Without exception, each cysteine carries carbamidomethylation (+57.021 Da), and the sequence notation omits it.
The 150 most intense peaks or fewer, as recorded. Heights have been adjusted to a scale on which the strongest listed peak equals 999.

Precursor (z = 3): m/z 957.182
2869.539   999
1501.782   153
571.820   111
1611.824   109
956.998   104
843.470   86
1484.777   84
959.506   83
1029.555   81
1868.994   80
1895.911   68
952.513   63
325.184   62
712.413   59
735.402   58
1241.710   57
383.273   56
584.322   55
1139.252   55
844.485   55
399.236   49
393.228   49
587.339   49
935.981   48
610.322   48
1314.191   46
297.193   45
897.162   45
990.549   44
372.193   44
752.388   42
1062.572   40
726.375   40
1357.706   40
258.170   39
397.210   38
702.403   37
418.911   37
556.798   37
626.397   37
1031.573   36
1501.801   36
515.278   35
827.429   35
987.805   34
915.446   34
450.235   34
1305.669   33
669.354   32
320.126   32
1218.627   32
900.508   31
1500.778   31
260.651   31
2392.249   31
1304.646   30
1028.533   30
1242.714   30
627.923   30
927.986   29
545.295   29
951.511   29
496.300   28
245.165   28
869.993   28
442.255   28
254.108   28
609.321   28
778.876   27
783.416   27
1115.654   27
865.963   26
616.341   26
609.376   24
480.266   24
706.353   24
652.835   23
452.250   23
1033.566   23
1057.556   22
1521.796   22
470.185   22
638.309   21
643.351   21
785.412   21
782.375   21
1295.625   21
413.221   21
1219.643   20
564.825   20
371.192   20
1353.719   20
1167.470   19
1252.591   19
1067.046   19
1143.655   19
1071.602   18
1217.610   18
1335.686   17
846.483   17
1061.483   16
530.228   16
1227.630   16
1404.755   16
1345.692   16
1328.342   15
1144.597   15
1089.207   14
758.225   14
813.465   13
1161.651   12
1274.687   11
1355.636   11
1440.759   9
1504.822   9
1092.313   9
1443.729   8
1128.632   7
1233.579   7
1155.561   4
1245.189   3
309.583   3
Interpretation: LIRPEYAWIVQPVSGAVYDRPGASPK, probability 0.90
Mods: none
Chemical formula: C133H205N35O36
Calculated mass: 2868.5286 Da
Explained intensity: 37%
Bonds covered: 12 of 25
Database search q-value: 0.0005
Protein match: Nuclear pore complex protein Nup160 (NUP160, Q12769)
Residues: 1134-1159
Order not shown by the fragments: L1-R3, P4-E5, Y6-A7, P12-V13, G15-A16, V17-Y18, R20-K26
Peak assignments: 383.273 is b3, 515.278 is b8 2+, 545.295 is y10 2+, 571.820 is b9 2+, 609.321 is y12 2+, 609.376 is b5, 652.835 is y13 2+, 712.413 is y7, 827.429 is y8, 843.470 is b7, 846.483 is b15-H2O 2+, 951.511 is prec-NH3 3+, 1029.555 is b8, 1217.610 is y12, 1241.710 is b10, 1242.714 is b10 13C, 1304.646 is y13, 1353.719 is b25-NH3 2+, 1500.778 is y15, 1611.824 is y16-NH3, 2869.539 is prec

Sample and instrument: Sample source (organism): Homo sapiens. Protein cleavage by trypsin. The data come from timsTOF Pro. Fragments with a clear isotope pattern were recalculated as singly charged ions.